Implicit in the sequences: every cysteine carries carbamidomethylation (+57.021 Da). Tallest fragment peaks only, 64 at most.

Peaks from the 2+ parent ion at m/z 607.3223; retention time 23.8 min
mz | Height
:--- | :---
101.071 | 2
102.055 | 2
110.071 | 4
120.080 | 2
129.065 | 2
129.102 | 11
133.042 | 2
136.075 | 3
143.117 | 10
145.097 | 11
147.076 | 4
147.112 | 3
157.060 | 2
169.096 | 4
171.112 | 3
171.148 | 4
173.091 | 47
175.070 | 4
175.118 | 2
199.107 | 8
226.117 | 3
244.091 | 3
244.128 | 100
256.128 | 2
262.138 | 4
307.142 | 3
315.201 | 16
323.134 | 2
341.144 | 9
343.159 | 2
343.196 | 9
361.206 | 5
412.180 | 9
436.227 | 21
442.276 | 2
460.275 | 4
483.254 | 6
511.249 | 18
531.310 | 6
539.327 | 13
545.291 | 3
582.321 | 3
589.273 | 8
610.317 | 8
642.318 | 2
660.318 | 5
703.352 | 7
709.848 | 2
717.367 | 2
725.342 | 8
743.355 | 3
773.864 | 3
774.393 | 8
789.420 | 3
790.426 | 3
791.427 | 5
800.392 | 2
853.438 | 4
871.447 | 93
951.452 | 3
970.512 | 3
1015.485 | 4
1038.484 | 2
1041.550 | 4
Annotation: 147.112 [y1+]; 262.138 [y2+]; 361.206 [y3+]; 460.275 [y4+]; 531.310 [y5+]; 703.352 [y7+]; 774.393 [y8+]; 871.447 [y9+]; 436.227 [y9++]; 970.512 [y10+]; 1041.550 [y11+]; 173.091 [b2+]; 244.128 [b3+]; 343.196 [b4+]; 853.438 [b10+]; 129.102 [y1-H2O+]; 226.117 [b3-H2O+]; 145.097 [a2+]; 315.201 [a4+]; 101.071 [int AG-CO]; 129.065 [int AG]; 143.117 [int AV-CO]; 169.096 [int PA]; 171.112 [int AV]; 244.091 [int AGD]; 341.144 [int PAGD]; 343.159 [int GDAV]; 412.180 [int PAGDA]; 511.249 [int PAGDAV]
Interpretation: TAAVPAGDAVVDK [0.99]
Elemental formula: C52H88N14O19
Precursor mass error: -4.1 ppm
Backbone bonds with an ion: 10 of 12
From protein: Acidic mammalian chitinase-like (LOC116288316, A0A6P8HE76)
Termini: one end was not made by the enzyme

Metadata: The sample comes from Actinia fragacea. SDT lysis with sonication (tissues homogenised), FASP with trypsin digestion, C18 desalting; nano-LC-MS/MS on PepMap C18 column, Q Exactive HF, positive mode, data-dependent top-15 acquisition. Sample details: extract: SDT buffer protein extract, trypsin digest. The peptides come from proteins digested with trypsin. The spectra come from Q Exactive HF, and fragmentation was by HCD.